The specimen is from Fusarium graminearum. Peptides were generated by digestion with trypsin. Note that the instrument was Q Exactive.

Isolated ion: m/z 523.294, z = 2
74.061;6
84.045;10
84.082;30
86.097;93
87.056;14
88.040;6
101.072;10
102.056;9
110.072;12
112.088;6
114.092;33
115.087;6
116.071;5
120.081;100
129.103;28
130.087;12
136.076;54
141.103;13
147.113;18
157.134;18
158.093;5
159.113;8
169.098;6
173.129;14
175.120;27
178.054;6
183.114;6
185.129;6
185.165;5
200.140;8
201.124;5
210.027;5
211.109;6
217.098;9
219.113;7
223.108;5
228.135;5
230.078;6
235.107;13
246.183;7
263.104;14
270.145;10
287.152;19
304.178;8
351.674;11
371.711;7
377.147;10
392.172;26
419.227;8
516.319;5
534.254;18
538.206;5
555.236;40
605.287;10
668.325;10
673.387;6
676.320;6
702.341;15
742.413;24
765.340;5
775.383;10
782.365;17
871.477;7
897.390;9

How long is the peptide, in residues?
8 residues in total.

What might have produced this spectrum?
FRPEVLER
How sure: good, 95%

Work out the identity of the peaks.
84.045 = imm(E-18); 86.097 = imm(L/I); 102.056 = imm(E); 112.088 = imm(R-17); 120.081 = imm(F); 158.093 = y1-17; 175.120 = y1; 287.152 = b2-17; 304.178 = b2; 371.711 = b6^2+; 516.319 = y4; 742.413 = b6; 871.477 = b7

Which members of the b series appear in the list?
b2, b6 and b7.

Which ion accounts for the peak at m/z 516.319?
The signal at m/z 516.319 is annotated y4: the last 4 residues (VLER), charge 1+.